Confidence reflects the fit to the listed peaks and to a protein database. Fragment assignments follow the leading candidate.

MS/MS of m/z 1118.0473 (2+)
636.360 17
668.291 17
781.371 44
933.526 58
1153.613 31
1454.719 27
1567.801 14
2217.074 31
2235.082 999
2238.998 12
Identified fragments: 636.360 -> y(6), 933.526 -> y(9), 1153.613 -> y(11), 1454.719 -> y(13), 1567.801 -> y(14), 668.291 -> b(5), 781.371 -> b(6), 2235.082 -> precursor
Rank 1: FDYLEIWDGYPTVGPHIGR
Posterior probability: 90%
Modifications: none | Monoisotopic mass: 2234.0797 Da | Matched intensity: 97% | Bonds covered: 5 of 18

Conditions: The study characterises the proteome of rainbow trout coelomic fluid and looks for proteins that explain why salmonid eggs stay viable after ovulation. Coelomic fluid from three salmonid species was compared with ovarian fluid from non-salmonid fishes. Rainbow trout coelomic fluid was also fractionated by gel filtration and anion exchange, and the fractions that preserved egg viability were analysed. Proteolytic enzyme: trypsin. MS used: timsTOF Pro.